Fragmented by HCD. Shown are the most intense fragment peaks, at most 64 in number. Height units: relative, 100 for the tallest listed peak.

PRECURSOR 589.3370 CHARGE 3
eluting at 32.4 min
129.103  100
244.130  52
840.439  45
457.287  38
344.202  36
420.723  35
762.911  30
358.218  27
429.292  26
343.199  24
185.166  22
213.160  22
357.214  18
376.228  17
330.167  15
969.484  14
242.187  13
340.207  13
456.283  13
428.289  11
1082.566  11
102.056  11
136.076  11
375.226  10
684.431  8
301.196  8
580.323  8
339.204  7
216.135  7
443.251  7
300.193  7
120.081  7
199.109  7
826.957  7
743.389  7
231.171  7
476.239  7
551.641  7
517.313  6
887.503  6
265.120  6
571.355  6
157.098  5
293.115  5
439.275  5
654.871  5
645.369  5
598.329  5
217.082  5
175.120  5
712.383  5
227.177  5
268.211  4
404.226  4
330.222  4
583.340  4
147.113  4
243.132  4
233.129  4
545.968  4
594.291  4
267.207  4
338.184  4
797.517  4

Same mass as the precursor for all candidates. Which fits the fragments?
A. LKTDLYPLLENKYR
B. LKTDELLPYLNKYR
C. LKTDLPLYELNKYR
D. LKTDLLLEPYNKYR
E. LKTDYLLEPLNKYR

Candidate D.

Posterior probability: 0.99
Peak assignments:
  102.056 immonium E
  136.076 immonium Y
  175.120 y1
  242.187 b2
  330.167 TDL internal
  338.184 y2
  420.723 y6²⁺
  443.251 TDLL internal
  476.239 y7-H2O²⁺
  551.641 y13³⁺
  580.323 y4
  598.329 y9²⁺
  654.871 y10²⁺
  684.431 b6
  712.383 y11²⁺
  743.389 y5
  762.911 y12²⁺
  797.517 b7
  826.957 y13²⁺
  840.439 y6
  969.484 y7
  1082.566 y8